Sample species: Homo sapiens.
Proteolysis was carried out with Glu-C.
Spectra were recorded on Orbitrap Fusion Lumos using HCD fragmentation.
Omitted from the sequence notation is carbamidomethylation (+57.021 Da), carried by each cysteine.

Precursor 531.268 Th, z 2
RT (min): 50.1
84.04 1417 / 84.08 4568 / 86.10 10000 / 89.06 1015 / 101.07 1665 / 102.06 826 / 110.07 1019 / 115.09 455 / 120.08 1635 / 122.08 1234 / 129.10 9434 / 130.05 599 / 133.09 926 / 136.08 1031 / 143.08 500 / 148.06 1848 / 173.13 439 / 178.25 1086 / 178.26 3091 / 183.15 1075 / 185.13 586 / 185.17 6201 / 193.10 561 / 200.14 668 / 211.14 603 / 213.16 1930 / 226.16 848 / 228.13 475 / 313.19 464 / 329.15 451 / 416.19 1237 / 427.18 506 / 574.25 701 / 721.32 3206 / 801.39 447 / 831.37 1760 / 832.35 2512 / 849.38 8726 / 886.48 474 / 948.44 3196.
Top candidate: unassigned